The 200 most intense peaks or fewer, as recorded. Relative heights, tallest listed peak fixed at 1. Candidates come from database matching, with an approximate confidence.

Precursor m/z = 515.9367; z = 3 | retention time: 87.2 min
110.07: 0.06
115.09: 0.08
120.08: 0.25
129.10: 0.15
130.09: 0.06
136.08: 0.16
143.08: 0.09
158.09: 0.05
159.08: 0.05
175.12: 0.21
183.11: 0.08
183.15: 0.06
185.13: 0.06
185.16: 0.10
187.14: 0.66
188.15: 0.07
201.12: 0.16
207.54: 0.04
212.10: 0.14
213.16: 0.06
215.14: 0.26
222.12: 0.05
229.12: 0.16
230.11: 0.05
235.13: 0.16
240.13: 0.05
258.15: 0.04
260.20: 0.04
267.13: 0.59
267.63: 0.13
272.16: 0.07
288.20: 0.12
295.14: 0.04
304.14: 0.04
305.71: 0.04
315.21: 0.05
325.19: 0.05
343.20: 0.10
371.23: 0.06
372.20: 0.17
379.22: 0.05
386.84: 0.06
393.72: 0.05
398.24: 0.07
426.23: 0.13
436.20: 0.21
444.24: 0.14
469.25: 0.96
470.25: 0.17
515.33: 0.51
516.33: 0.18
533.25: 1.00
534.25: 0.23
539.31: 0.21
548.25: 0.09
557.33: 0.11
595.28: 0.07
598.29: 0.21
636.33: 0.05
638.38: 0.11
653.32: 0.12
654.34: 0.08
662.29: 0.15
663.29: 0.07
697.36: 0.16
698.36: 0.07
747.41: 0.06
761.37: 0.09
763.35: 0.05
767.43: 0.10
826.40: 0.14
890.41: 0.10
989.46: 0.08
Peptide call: TIASALVEVEPGGM(+15.99)R (confident)
PTMs: oxidation on M14; Monoisotopic mass: 1544.7868 Da; Precursor mass error: +0.9 ppm; Backbone bonds with an ion: 9 of 14; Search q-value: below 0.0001; Species: Bacillus atrophaeus
Ions assigned:
158.09,y1-17
159.08,AS internal
175.12,y1
185.13,IA internal
185.16,LV-28 internal
187.14,a2
188.15,a2 isotope
201.12,VE-28 internal
212.10,PGG internal
213.16,LV internal
215.14,b2
229.12,VE internal
230.11,ASA internal
235.13,y5-64^2+
267.13,y5^2+
267.63,y5^2+ isotope
272.16,IAS internal
304.14,y2-18
343.20,IASA internal
371.23,SALV internal
372.20,y4-64
426.23,b5-18
436.20,y4
444.24,b5
469.25,y5-64
470.25,y5-64 isotope
533.25,y5
534.25,y5 isotope
539.31,b6-18
557.33,b6
598.29,y6-64
638.38,b7-18
662.29,y6
663.29,y6 isotope
697.36,y7-64
698.36,y7-64 isotope
761.37,y7
767.43,b8-18
826.40,y8-64
890.41,y8
989.46,y9

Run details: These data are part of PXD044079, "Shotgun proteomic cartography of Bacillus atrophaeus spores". Material from Bacillus atrophaeus ATCC 9372 was analysed. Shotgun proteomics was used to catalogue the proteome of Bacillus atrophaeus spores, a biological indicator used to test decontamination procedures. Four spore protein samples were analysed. The sample: strain: ATCC 9372; material: spores; extract: SDS-PAGE single band, trypsin digest. Protease for the digest: trypsin. Note that the instrument was Q Exactive HF.